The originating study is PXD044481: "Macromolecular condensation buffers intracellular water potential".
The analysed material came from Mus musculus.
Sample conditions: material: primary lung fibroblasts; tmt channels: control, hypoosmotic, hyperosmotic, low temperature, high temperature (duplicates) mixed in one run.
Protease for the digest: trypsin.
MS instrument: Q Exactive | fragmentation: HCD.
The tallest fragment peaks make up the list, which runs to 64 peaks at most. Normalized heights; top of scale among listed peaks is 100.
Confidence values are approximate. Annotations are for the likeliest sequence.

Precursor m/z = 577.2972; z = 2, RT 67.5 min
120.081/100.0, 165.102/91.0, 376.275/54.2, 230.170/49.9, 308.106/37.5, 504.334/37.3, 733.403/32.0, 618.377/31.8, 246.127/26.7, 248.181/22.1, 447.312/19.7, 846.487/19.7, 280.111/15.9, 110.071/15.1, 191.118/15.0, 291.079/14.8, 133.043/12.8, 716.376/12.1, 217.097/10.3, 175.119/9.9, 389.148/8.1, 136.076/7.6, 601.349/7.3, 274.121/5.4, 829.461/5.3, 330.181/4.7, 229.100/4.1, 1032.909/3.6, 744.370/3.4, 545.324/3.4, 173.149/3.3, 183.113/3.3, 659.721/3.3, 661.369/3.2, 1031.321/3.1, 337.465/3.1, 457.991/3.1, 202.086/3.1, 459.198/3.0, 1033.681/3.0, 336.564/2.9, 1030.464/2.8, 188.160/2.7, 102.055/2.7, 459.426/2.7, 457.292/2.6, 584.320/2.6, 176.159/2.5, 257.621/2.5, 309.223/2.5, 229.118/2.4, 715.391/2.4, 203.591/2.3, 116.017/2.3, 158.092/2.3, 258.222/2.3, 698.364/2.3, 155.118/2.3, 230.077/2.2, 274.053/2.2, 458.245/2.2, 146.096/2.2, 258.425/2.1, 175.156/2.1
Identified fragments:
- 120.08: imm(F)
- 230.17: whole tag
- 376.28: y1
- 389.15: b3
- 504.33: y2
- 601.35: y4-NH3
- 618.38: y4
Best candidate: (+42.01)-M(+15.99)AQFGGQK(+229.16)
Assignment confidence: probable
Modified residues: acetylation on the N-terminus, oxidation on M1 and a TMT 6/10/11-plex tag on K8 | Elemental formula: C47[13C]4H81N12[15N]O15S | Precursor mass error: -0.2 ppm | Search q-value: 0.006 | Observed mass: 1152.580 Da | Order not fixed by the main ion series: M1-Q3